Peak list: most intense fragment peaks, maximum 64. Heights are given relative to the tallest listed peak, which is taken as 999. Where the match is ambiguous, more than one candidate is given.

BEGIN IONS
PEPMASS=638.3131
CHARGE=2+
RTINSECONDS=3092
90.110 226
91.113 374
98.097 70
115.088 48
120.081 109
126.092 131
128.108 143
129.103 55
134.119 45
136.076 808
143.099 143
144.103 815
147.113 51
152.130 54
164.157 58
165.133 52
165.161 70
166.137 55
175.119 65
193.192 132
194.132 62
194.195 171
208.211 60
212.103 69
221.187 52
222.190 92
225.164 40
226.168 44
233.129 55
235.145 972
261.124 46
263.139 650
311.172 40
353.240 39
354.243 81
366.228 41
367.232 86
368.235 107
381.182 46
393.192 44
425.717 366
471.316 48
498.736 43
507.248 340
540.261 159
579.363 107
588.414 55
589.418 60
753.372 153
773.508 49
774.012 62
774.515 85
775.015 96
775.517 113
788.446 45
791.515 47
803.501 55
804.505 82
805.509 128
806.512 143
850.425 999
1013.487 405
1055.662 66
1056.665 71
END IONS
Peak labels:
120.081  imm. F
136.076  imm. Y
175.119  y1
212.103  internal PN
233.129  internal YP-CO
235.145  a2
261.124  internal YP
263.139  b2
311.172  internal PNV
393.192  y3
425.717  y7++
498.736  y8-NH3++
507.248  y8++
540.261  y4
753.372  y6
850.425  y7
1013.487  y8
Interpretation: YVYPNVFMSR 99%
Precursor error: -0.1 ppm; Explained intensity: 53%; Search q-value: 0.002; Precursor neutral mass: 1274.612 Da; Order taken from the database: Y1-V2, N5-V6, M8-S9

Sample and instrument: Sample conditions: organism: mouse cecal microbiota; treatment: 100% U-13C glucose labelling; medium: deoxygenated M9 medium with 0.3 g/L sodium thioglycolate; setting: anaerobic incubation. Cleaved with trypsin. Acquisition details: instrument Orbitrap Fusion Lumos, fragmentation HCD.